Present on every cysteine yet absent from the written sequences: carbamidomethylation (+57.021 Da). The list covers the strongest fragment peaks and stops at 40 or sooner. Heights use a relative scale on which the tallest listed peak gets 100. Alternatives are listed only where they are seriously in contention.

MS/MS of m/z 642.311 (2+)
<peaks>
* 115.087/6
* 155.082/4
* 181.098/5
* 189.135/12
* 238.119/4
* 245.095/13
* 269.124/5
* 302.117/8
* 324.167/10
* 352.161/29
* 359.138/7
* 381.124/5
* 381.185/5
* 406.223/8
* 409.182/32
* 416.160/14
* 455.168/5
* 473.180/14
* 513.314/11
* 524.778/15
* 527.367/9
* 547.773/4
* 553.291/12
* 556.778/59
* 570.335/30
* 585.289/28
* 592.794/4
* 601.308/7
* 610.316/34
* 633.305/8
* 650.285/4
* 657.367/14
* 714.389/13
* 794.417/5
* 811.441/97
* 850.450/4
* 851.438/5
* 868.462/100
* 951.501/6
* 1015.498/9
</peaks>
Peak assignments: internal GP (155.082), y1 (189.135), internal PM(+15.99) (245.095), b4 (269.124), internal GPM(+15.99) (302.117), b5-CH4SO (352.161), internal GGPM(+15.99) (359.138), y8++ (406.223), b6-CH4SO (409.182), b5 (416.160), b6-H2O (455.168), b6 (473.180), y4 (513.314), y11-CH4SO++ (524.778), y11-H2O++ (547.773), y12-CH4SO++ (553.291), y11++ (556.778), y5 (570.335), y12++ (585.289), precursor-CH4SO++ (610.316), precursor-H2O++ (633.305), b9-CH4SO (650.285), y6 (657.367), y7 (714.389), y8-NH3 (794.417), y8 (811.441), y9-H2O (850.450), y9-NH3 (851.438), y9 (868.462), y10-CH4SO (951.501), y10 (1015.498)
Plausible peptides: {"GGGPM(+15.99)GPGSGPNLR(+14.02)": "99%"}
Elemental formula: C52H86N18O18S
Monoisotopic mass: 1282.6088 Da
Explained intensity: 92%
Backbone bonds with an ion: 10 of 13
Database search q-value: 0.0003
Source protein: Decreased expression in renal and prostate cancer protein (DERPC, P0CG12)
Protein positions: 173-186
Protein's organism: Homo sapiens
Order taken from the database: P11-L13

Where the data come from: The sample was prepared from Homo sapiens. The proteins had been digested by trypsin. The fragmentation method was HCD.